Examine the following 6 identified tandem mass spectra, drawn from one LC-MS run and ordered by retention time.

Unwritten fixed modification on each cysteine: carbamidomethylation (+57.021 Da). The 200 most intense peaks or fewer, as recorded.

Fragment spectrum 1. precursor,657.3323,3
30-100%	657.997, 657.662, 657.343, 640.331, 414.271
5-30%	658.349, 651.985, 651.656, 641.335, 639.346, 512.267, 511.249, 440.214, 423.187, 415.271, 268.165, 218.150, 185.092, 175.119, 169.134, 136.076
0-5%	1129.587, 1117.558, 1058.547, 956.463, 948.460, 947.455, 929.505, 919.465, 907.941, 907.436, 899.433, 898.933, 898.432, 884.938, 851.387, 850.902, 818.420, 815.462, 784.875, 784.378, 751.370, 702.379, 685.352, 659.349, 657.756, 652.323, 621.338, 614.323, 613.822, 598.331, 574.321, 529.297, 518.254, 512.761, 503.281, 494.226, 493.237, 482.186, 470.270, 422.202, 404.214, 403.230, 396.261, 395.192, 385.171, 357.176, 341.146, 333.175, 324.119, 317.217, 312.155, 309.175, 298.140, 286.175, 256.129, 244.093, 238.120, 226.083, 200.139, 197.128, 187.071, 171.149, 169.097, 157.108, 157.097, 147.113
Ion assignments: imm(Y) 136.076; y1-H2O 157.108; y1 175.119; y3 403.230; b4 470.270; y8++ 512.267; y4 518.254; b6 598.331; p-NH3+++ 651.656; p-NH3+++ isotope 651.985; p-NH3+++ 2nd isotope 652.323; b14++ 784.378; b14++ isotope 784.875; b8 818.420; y15++ 850.902; b16++ 898.432; b16++ isotope 898.933; b16++ 2nd isotope 899.433; y16++ 907.436; y16++ isotope 907.941; y7-NH3 919.465; b9 947.455; b9 isotope 948.460
Candidate sequences:
1) RIAEAGYGESYVRDVER: 99%
Formula: C84H132N26O29
Matched intensity: 13%
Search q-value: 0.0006
Protein: Methyl-accepting chemotaxis protein (CCNA_02402, A0A0H3CAJ9)
Precursor neutral mass: 1968.975 Da

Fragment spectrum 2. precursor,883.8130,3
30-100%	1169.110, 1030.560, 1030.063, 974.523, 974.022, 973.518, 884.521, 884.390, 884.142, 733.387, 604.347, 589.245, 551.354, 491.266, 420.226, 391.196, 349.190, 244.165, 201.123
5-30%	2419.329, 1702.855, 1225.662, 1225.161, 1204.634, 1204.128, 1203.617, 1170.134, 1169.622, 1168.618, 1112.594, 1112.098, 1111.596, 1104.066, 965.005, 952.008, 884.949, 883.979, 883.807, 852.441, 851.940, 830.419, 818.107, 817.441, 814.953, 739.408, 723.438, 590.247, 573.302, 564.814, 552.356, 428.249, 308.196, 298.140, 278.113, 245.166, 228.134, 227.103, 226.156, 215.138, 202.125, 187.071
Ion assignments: b2 201.123; b2 isotope 202.125; y2-H2O 226.156; y2 244.165; y2 isotope 245.166; int(PPI) 308.196; int(INY) 391.196; b4 428.249; y5 551.354; y5 isotope 552.356; b5-H2O 573.302; y7 723.438; p+++ 883.807; p+++ isotope 884.142; y18-NH3++ 965.005; y18++ 973.518; y18++ isotope 974.022; y18++ 2nd isotope 974.523; y19++ 1030.063; y19++ isotope 1030.560; y20++ 1111.596; y20++ isotope 1112.098; y20++ 2nd isotope 1112.594; y21++ 1168.618; y21++ isotope 1169.110; y21++ 2nd isotope 1169.622; y22++ 1225.161
Candidate sequences:
1) TVINYLPEKDRPAGEKDATPPIPK: 90%
Formula: C119H193N31O37
Matched intensity: 51%
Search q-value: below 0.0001
Protein: Peptidase, M16 family (CCNA_03699, A0A0H3CC94)
Precursor neutral mass: 2648.417 Da

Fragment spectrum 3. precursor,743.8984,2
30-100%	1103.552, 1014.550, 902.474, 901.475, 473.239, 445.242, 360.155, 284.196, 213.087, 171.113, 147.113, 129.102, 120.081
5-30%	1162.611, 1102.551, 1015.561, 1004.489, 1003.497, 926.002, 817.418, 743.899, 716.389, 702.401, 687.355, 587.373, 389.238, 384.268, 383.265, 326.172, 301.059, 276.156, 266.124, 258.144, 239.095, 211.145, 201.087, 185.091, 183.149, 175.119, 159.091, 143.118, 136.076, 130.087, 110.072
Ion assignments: imm(F) 120.081; y1-H2O 129.102; y1-NH3 130.087; y1 147.113; a2 183.149; b2 211.145; y2-H2O 258.144; y2 276.156; b3 326.172; int(PDF) 360.155; y3 389.238; a4 445.242; b4 473.239; y13++ 687.355; y7 716.389; p++ 743.899; y9 901.475; y9 isotope 902.474; y10 1014.550; y10 isotope 1015.561
Candidate sequences:
1) IPDFIGQANAAIEK: 99%
Formula: C67H107N17O21
Matched intensity: 56%
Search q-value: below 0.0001
Protein: FAD/FMN-containing dehydrogenase (CCNA_03500, A0A0H3CD86)
Precursor neutral mass: 1485.782 Da

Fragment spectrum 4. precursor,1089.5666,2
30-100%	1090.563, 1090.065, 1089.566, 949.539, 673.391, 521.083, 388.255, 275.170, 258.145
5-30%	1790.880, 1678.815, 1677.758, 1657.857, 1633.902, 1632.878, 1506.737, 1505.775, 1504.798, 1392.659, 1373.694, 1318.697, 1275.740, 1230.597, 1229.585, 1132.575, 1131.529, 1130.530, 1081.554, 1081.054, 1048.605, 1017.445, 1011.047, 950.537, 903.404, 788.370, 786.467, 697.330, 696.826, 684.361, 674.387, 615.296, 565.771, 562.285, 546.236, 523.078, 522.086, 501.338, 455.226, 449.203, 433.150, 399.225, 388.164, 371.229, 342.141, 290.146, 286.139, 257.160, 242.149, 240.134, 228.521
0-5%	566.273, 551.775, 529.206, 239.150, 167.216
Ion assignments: int(IQ) 242.149; y2-H2O 257.160; y2-NH3 258.145; y2 275.170; int(IGD) 286.139; y3-NH3 371.229; int(NCL) 388.164; y3 388.255; int(IGDL) 399.225; b4 433.150; int(YIGD) 449.203; y4 501.338; b5-NH3 529.206; b5 546.236; b10++ 565.771; b10++ isotope 566.273; b11++ 615.296; y6 673.391; b12++ 696.826; b12++ isotope 697.330; y7 786.467; b7 788.370; b8 903.404; y8 949.539; y8 isotope 950.537; b9 1017.445; y9 1048.605; p-NH3++ 1081.054; p-NH3++ isotope 1081.554; p++ 1089.566; p++ isotope 1090.065; p++ 2nd isotope 1090.563; b10 1130.530; b10 isotope 1131.529; b11 1229.585; b11 isotope 1230.597; y11 1275.740; b12 1392.659; y13 1504.798; y14 1632.878; b15 1677.758; b16 1790.880
Candidate sequences:
1) SANCLKNDNIVYIGDLIQK: 99%
Formula: C94H156N26O31S
Matched intensity: 75%
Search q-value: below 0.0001
Protein: DNA-directed RNA polymerase subunit alpha (rpoA, B8H4F8)
Precursor neutral mass: 2177.119 Da

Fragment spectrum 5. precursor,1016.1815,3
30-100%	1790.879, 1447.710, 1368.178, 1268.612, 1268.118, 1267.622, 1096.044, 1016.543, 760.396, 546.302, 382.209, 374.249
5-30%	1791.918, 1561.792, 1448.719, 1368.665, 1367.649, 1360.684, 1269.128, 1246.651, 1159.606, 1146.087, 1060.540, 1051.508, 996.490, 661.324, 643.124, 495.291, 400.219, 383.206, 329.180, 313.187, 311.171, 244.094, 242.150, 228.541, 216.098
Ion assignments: int(QS) 216.098; int(LQ) 242.150; int(DQ) 244.094; int(LQS-H2O) 311.171; b3 313.187; int(LQS) 329.180; y3 374.249; b4-H2O 382.209; b4 400.219; b5-H2O 495.291; y5 546.302; y6 661.324; y7 760.396; y20-NH3++ 1051.508; y22++ 1146.087; y11 1159.606; y12 1246.651; y24++ 1267.622; y24++ isotope 1268.118; y24++ 2nd isotope 1268.612; y13 1360.684; y14 1447.710; y14 isotope 1448.719; y17 1790.879
Candidate sequences:
1) ALQSIDQTAQSITELSNSANTLVDGDAKR: 90%
Formula: C125H212N38O50
Matched intensity: 72%
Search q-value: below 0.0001
Protein: ABC membrane transporter, periplasmic component (CCNA_02405, A0A0H3C9P7)
Precursor neutral mass: 3045.523 Da

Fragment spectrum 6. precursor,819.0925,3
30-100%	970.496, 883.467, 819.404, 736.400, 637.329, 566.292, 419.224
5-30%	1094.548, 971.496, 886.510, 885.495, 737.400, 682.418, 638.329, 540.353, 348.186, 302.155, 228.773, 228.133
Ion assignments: int(NL) 228.133; y3 348.186; y4 419.224; b5 540.353; y5 566.292; y6 637.329; y6 isotope 638.329; b7 682.418; y7 736.400; y7 isotope 737.400; y8 883.467; b9 886.510; y9 970.496; y9 isotope 971.496
Candidate sequences:
1) AKNLIAAGFLNDEQSFVAFANSK: 90%
Formula: C111H171N29O34
Matched intensity: 79%
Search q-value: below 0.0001
Protein: TldD/PmbA family protein (CCNA_02915, A0A0H3CB00)
Precursor neutral mass: 2454.256 Da

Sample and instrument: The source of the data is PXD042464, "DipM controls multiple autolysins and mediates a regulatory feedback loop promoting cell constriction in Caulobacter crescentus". The sample under study is from Caulobacter vibrioides. Sample details: strain: NA1000 derivative; material: cells; extract: anti-FLAG co-immunoprecipitation after formaldehyde crosslinking. Digestion protease: trypsin. The spectra come from Q Exactive Plus, and fragmentation was by HCD.